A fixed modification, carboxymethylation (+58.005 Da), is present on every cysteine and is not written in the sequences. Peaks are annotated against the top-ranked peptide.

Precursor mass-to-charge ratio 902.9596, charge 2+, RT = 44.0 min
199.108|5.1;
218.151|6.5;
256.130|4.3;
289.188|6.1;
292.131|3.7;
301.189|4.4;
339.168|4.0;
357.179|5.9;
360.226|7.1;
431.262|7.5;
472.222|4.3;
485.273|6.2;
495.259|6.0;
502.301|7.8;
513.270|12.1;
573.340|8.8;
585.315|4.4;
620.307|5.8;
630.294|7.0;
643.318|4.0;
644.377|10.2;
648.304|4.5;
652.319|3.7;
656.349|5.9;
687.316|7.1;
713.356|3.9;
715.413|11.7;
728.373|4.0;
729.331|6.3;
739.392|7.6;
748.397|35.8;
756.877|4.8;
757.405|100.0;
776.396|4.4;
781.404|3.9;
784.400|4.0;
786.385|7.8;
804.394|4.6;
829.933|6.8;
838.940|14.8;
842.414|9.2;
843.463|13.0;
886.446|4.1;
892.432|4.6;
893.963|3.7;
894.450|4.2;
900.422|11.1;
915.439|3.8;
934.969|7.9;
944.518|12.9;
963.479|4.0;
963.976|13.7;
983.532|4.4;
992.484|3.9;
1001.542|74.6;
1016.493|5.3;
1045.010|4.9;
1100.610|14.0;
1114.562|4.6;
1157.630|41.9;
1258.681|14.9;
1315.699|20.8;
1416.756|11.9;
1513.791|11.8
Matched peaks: y2+ at 218.151; y3+ at 289.188; y4+ at 360.226; y5+ at 431.262; y6+ at 502.301; y7+ at 573.340; y8+ at 644.377; y9+ at 715.413; y10+ at 843.463; y11+ at 944.518; y12+ at 1001.542; y13+ at 1100.610; y14+ at 1157.630; y15+ at 1258.681; y16+ at 1315.699; y17+ at 1416.756; y18+ at 1513.791; y18++ at 757.405; y19++ at 838.940; b3+ at 292.131; b7+ at 648.304; b9+ at 804.394; y6-NH3+ at 485.273; y12-H2O+ at 983.532; y18-H2O++ at 748.397; y19-H2O++ at 829.933; b5-H2O+ at 472.222; b7-H2O+ at 630.294; b8-H2O+ at 687.316; b9-H2O+ at 786.385; a7+ at 620.307; a9+ at 776.396; p-H2O++ at 893.963; p-NH3++ at 894.450; PT internal at 199.108; PTG internal at 256.130; PTGT internal at 357.179; PTGTGV internal at 513.270
Peptide call: AGYPTGTGVGTQAAAAAAAAK
Estimated probability: 99%
Mods: none
Precursor error: -3.8 ppm
Explained intensity: 79%
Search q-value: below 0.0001

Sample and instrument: Sample from Sus scrofa. Conditions of this sample: material: vocal fold; treatment: decellularized. Proteins were digested with trypsin. Mass spectrometer: Orbitrap Fusion.